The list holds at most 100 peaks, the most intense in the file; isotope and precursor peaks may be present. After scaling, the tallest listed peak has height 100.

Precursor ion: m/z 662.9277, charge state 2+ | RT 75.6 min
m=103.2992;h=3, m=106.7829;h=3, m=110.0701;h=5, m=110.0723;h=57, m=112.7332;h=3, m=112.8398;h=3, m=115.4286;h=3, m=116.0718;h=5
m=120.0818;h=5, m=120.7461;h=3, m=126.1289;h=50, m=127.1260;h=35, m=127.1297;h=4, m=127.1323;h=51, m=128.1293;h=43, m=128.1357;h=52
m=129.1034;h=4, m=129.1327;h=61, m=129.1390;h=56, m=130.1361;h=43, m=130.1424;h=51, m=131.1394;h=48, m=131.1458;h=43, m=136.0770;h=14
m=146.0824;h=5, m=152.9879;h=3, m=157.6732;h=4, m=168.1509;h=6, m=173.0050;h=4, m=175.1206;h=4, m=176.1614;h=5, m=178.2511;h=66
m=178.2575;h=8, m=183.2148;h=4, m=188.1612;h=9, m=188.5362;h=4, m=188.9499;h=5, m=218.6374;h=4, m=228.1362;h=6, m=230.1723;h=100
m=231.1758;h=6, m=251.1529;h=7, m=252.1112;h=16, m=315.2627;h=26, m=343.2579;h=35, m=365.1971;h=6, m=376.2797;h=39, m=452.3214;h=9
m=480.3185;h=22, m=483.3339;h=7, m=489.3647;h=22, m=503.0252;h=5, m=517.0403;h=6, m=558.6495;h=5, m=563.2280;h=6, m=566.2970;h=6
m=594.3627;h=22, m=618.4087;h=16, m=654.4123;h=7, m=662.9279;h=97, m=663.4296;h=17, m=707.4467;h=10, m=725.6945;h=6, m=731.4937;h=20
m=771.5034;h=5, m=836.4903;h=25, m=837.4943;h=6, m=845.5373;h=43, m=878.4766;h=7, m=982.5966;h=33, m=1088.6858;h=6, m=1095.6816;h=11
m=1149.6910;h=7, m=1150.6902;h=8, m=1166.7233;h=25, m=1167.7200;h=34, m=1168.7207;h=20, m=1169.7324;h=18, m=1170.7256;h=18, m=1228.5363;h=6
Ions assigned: y1 376.2797; y2 489.3647; y3 618.4087; y4 731.4937; y5 845.5373; y6 982.5966; b1 343.2579; b2 480.3185; b3 594.3627; b4 707.4467; b5 836.4903; a1 315.2627; a2 452.3214; prec-NH3^2+ 654.4123; prec^2+ 662.9279; internal NL 228.1362; internal HN 252.1112; internal HNL 365.1971; immonium H 110.0723; cleaved tag 230.1723; reporter 126.1289; reporter 127.1260; reporter 127.1297; reporter 127.1323; reporter 128.1293; reporter 128.1357; reporter 129.1327; reporter 129.1390; reporter 130.1361; reporter 130.1424; reporter 131.1394; reporter 131.1458; cleaved tag isotope 231.1758; prec^2+ isotope 663.4296; b5 isotope 837.4943
First choice: [+229.1629]-LHNLELK[+229.1629] (prob. 99%)
Modifications: a TMT 6/10/11-plex tag on the N-terminus and a TMT 6/10/11-plex tag on K7; Molecular formula: C55[13C]8H107N13[15N]2O15; Calculated mass: 1323.8280 Da; Share of listed intensity explained: 75%; Source protein: Chromosome partition protein Smc (smc, Q24U48); Protein positions: 935-941; Taxon: Desulfitobacterium hafniense; Order taken from the database: none

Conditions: In terms of species, the sample is from Desulfitobacterium hafniense DCB-2. The sample: strain: DCB-2; material: cells; extract: OFF-Gel peptide fraction; fraction: 09. Peptides were generated by digestion with trypsin. Instrument used: Orbitrap Fusion Lumos. Fragmentation used: HCD.